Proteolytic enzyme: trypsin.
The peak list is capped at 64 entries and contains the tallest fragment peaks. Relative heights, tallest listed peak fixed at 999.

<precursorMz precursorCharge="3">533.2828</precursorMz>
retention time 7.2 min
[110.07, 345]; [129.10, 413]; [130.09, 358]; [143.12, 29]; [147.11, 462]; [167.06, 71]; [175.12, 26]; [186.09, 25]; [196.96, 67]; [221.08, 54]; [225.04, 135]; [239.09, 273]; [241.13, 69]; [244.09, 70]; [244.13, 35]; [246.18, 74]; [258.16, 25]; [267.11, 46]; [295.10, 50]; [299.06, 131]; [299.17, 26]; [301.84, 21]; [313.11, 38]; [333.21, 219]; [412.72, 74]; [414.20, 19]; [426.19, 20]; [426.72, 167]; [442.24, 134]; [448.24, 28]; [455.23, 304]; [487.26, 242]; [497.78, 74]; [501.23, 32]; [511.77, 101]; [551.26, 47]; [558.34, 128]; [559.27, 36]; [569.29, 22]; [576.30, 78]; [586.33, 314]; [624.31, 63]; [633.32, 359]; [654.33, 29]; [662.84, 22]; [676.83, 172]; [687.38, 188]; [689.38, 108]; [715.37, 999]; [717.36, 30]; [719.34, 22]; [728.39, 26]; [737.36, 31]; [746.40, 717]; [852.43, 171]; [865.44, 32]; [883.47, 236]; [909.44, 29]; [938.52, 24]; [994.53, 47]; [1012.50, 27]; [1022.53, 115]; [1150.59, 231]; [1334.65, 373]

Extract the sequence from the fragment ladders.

A precursor at m/z 533.2828 with charge 3+ means a neutral mass of 1596.827 Da.

y series, reading in from the C-terminus, initial value water plus a proton (19.018):
y1 147.11: +128.09 = K
y2 246.18: +99.07 = V
y3 333.21: +87.03 = S
y4 448.24: +115.03 = D
y5 576.30: +128.06 = Q
y6 689.38: +113.08 = L/I
y7 746.40: +57.02 = G
y8 883.47: +137.07 = H
y9 1012.50: +129.03 = E
Gap from the last y ion to MH+: 585.33 = a stretch that the mass alone does not identify

Here is the b series, read from the N-terminus and starting from a proton (1.007):
b2 258.16: +257.15 = a gap that may be E + K, or R + T (this step gives no order)
b4 487.26: +229.10 = a gap that may be Q + T (this step gives no order)
b5 586.33: +99.07 = V
b6 715.37: +129.04 = E
b7 852.43: +137.06 = H
b8 909.44: +57.01 = G
b9 1022.53: +113.09 = L/I
b10 1150.59: +128.06 = Q

Reading, N- to C-terminus: <gap 257.15><gap 229.10>VEHGLQDSVK (unresolved stretches are given as masses). Any L could be I.

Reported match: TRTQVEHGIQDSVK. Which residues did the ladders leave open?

- TR: calculated 257.149, observed 257.15
- TQ: calculated 229.106, observed 229.10
The peptide's calculated mass is 1596.822 Da.

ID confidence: firm, 99%
Assigned peaks:
y1+: 147.11
y2+: 246.18
y3+: 333.21
y4+: 448.24
y5+: 576.30
y6+: 689.38
y7+: 746.40
y8+: 883.47
y8++: 442.24
y9+: 1012.50
b2+: 258.16
b4+: 487.26
b4++: 244.13
b5+: 586.33
b6+: 715.37
b7+: 852.43
b7++: 426.72
b8+: 909.44
b8++: 455.23
b9+: 1022.53
b9++: 511.77
b10+: 1150.59
b11++: 633.32
b12++: 676.83
y1-H2O+: 129.10
y1-NH3+: 130.09
y5-NH3+: 559.27
y7-H2O+: 728.39
b2-NH3+: 241.13
b11-H2O++: 624.31
b12-H2O+: 1334.65
b13-H2O++: 717.36
a5+: 558.34
a6+: 687.38
QD internal: 244.09
EH internal: 267.11
GIQ internal: 299.17
GIQD internal: 414.20